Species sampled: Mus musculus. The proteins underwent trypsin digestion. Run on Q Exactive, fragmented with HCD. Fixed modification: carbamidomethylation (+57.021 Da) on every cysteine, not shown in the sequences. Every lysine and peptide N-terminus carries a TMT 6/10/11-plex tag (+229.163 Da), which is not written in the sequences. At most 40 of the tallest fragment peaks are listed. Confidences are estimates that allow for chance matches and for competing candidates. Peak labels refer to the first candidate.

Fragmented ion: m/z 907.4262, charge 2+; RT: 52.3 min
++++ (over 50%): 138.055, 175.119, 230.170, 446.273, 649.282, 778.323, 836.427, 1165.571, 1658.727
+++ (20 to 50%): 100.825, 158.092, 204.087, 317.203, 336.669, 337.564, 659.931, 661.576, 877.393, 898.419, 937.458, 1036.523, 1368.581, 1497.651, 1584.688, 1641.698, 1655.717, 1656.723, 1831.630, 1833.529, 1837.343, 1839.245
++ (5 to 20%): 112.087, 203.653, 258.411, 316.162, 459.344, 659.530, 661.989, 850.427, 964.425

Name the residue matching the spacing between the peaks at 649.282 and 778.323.
Between the peaks lies a gap of 129.041, matching glutamate (E), for which the residue mass is 129.043.

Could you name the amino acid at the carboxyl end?
Arginine (R).

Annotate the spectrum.
175.119  y1 +R
446.273  y4 +LGT
850.427  y8
937.458  y9 +S
1036.523  y10 +V
1165.571  y11 +E
1497.651  y14 +GCD
317.203  b1 +S
649.282  b4 +GCD
778.323  b5 +E
877.393  b6 +V
964.425  b7 +S
1368.581  b11
158.092  y1-NH3
316.162  y3-NH3
898.419  precursor-H2O++
112.087  imm(R-NH3)
230.170  tag ion

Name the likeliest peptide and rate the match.
SGCDEVSSTSELGTR - 99%

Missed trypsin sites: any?
No missed cleavages.

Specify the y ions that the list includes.
y1, y4, y8, y9, y10, y11 and y14.

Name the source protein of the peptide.
Zinc finger protein 106 (Znf106, O88466), residues 1476 to 1490 (shared; other genes: 1).

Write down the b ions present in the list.
b1, b4, b5, b6, b7 and b11.